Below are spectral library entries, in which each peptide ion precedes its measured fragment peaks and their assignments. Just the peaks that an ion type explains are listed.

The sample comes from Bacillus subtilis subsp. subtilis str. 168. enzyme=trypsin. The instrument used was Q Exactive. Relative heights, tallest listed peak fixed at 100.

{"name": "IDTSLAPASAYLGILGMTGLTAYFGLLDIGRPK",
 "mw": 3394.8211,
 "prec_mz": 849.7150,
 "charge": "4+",
 "mz": [104.053, 120.081, 129.103, 136.076, 143.118, 169.098, 171.113, 201.124, 217.082, 229.118, 238.119, 244.167, 254.151, 256.129, 272.162, 284.198, 327.167, 330.167, 399.184, 417.200, 457.289, 490.231, 512.272, 530.286, 570.373, 583.309, 601.321, 603.314, 685.396, 798.483, 861.485, 911.566, 927.005, 927.488, 968.591, 1090.535, 1115.658, 1260.650, 1278.731, 1349.747, 1450.807, 1620.918, 1910.028, 2023.108, 2193.202],
 "intensity": [6, 15, 8, 67, 11, 6, 14, 12, 4, 18, 6, 15, 5, 4, 9, 11, 6, 4, 11, 8, 16, 7, 6, 6, 30, 9, 21, 12, 15, 11, 9, 4, 8, 15, 35, 7, 32, 12, 16, 24, 23, 21, 100, 37, 25],
 "assignment": ["imm M", "imm F", "y1-H2O", "imm Y", "internal-LG-CO", "internal-AP", "internal-LG", "a2", "internal-DT", "b2", "internal-PAS-H2O", "y2", "internal-SLA-H2O", "internal-PAS", "internal-SLA", "internal-LGI", "internal-APAS", "b3", "b4-H2O", "b4", "y4", "internal-PASAY", "b5-H2O", "b5", "y5", "b6-H2O", "b6", "internal-PASAYL", "y6", "y7", "y16^2", "y8", "y17^2", "b10", "y9", "b11", "y10", "b13", "y11", "y12", "y13", "y15", "y18", "y19", "y21"]}
Estimated confidence: 0.99